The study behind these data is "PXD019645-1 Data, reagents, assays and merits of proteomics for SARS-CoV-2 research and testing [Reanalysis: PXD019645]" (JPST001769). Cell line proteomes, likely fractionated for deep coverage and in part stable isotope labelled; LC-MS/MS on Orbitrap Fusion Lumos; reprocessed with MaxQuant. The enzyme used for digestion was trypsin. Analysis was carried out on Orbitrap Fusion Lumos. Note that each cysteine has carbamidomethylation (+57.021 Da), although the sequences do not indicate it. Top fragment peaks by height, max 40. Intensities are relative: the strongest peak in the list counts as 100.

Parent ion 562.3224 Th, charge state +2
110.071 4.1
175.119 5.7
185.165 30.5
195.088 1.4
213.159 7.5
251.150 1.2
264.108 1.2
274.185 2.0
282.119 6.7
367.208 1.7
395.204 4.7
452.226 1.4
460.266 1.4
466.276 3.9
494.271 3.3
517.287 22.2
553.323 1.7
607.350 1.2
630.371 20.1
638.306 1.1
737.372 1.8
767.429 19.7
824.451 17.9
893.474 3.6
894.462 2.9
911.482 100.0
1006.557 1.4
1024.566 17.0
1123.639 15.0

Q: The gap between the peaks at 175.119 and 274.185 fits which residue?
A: The interval measures 99.066 and matches valine (V), residue mass 99.068.

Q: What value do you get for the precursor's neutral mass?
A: 1122.630 Da, found by subtracting 1.00728 from the m/z and multiplying the difference by 2.

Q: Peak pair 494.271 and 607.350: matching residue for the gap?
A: Spacing 113.079 -> leucine or isoleucine (L/I), residue mass 113.084.

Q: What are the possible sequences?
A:
1. VISGHLGWVR, probability 0.99

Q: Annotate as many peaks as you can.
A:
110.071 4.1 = immonium H
175.119 5.7 = y1+
185.165 30.5 = a2+
195.088 1.4 = internal-GH
213.159 7.5 = b2+
251.150 1.2 = internal-HL
264.108 1.2 = internal-SGH-H2O
274.185 2.0 = y2+
282.119 6.7 = internal-SGH
367.208 1.7 = none
395.204 4.7 = internal-ISGH
452.226 1.4 = none
460.266 1.4 = y3+
466.276 3.9 = a5+
494.271 3.3 = b5+
517.287 22.2 = y4+
553.323 1.7 = none
607.350 1.2 = b6+
630.371 20.1 = y5+
638.306 1.1 = none
737.372 1.8 = none
767.429 19.7 = y6+
824.451 17.9 = y7+
893.474 3.6 = y8-H2O+
894.462 2.9 = y8-NH3+
911.482 100.0 = y8+
1006.557 1.4 = y9-H2O+
1024.566 17.0 = y9+
1123.639 15.0 = p+

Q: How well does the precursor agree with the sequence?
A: The calculated m/z is 562.3222, so the error is +0.4 ppm.

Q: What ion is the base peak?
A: The peak at m/z 911.482 is y8+: the last 8 residues (SGHLGWVR), charge 1+.

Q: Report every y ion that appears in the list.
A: y1, y2, y3, y4, y5, y6, y7, y8 and y9.